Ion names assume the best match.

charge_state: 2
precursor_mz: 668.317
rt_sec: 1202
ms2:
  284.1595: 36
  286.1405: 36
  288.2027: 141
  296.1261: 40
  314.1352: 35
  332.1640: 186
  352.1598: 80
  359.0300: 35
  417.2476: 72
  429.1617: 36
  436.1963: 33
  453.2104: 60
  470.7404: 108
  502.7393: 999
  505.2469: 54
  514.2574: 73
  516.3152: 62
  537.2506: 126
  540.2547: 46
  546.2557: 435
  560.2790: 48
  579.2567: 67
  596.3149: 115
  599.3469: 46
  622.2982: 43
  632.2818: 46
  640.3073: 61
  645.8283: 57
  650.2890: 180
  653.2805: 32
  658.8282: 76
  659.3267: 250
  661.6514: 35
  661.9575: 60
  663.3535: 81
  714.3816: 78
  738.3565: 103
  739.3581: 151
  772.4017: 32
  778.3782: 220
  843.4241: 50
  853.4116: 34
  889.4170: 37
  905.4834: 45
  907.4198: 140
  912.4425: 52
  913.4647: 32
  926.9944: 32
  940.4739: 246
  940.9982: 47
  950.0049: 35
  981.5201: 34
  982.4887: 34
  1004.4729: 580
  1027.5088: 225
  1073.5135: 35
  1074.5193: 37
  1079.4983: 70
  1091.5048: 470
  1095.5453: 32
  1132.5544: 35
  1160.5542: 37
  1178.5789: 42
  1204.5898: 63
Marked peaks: 502.74 [y_8++], 1004.47 [y_8+], 1091.50 [y_9+], 546.26 [y_9++], 940.47 [y_8-CH4SO+], 1027.51 [y_9-CH4SO+], 778.38 [y_6+], 332.16 [b_3+], 288.20 [y_2+], 907.42 [y_7+], 537.25 [y_9-H2O++], 470.74 [y_8-CH4SO++], 663.35 [y_5+], 714.38 [y_6-CH4SO+], 514.26 [y_9-CH4SO++], 417.25 [y_3+], 1204.59 [y_10+], 516.32 [y_4+], 843.42 [y_7-CH4SO+], 540.25 [b_5-H2O+], 296.13 [internal SPE-H2O], 889.42 [y_7-H2O+], 429.16 [internal SPED], 314.14 [internal SPE]
Candidates:
1. MLSPEDM[+15.9949]VELR | firm
PTMs: oxidation on M7 | Chemical formula: C55H94N14O20S2 | Theoretical neutral mass: 1334.6210 Da | Matched intensity: 66% | Bond coverage: 9 of 10 | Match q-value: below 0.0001 | Observed mass: 1334.619 Da

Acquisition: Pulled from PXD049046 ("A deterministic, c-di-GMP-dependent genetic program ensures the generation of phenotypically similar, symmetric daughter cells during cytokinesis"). The sample derives from Myxococcus xanthus. Recorded for this sample: material: cells; treatment: biotin 100 µM and cephalexin 35 µg/ml; time: 4 h; medium: 1% CTT liquid medium; extract: streptavidin enrichment of biotinylated proteins, on-bead tryptic digest. The digesting enzyme was trypsin. Recorded with HCD fragmentation (instrument: Orbitrap Exploris 480).